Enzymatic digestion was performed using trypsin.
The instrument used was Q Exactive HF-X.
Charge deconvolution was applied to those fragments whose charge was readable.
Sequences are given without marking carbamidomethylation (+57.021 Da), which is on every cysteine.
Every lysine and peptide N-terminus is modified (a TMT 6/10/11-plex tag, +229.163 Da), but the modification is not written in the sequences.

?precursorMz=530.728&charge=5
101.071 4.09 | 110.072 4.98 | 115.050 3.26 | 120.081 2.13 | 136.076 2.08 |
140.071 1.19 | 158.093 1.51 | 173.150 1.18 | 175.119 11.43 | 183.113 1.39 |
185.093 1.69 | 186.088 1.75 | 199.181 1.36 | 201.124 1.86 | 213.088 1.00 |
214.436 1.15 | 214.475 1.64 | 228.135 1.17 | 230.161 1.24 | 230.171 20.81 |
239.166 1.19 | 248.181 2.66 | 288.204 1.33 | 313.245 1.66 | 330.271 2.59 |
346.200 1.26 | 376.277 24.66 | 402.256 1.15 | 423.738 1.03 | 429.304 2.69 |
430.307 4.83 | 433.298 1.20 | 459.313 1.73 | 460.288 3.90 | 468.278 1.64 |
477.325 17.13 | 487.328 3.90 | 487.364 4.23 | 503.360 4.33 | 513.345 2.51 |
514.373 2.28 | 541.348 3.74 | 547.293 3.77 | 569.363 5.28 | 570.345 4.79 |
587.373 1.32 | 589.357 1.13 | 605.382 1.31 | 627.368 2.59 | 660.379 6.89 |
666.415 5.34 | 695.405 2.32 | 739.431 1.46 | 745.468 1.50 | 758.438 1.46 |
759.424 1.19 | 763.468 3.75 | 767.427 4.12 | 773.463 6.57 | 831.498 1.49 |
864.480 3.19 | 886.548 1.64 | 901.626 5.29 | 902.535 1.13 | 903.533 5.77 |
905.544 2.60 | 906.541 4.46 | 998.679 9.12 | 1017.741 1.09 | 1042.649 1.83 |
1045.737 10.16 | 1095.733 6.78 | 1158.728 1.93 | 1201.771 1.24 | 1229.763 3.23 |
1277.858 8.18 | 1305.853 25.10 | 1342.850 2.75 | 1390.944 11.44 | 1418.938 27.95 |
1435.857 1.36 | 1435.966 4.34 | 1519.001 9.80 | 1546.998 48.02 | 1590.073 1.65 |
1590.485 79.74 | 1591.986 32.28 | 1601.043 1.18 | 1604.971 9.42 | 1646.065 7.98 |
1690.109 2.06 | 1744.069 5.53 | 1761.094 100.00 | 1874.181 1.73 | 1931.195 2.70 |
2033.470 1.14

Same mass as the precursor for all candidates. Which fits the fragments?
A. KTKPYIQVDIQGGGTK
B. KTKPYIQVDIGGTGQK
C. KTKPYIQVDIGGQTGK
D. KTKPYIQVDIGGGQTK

KTKPYIQVDIGGGQTK, labeled D. How many b and y ions does each candidate match? 10 for A, 9 for B, 10 for C and 12 for D.

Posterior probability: 99%
Marked peaks: 1761.094 is b9; 1546.998 is b7; 1418.938 is b6; 1305.853 is b5; 376.277 is y1; 230.171 is intact tag; 477.325 is y2; 1390.944 is a6; 1045.737 is b3; 1519.001 is a7; 1277.858 is a5; 1646.065 is b8; 1744.069 is b9-NH3; 101.071 is immonium Q; 115.050 is int(GG); 1931.195 is b11; 136.076 is immonium Y; 186.088 is int(GQ); 1874.181 is b10; 459.313 is y2-H2O; 158.093 is int(GQ-CO); 758.438 is y6-H2O; 587.373 is y3-H2O; 605.382 is y3; 230.161 is y2-H2O++; 239.166 is y2++; 759.424 is y6-NH3; 228.135 is int(QV); 1017.741 is a3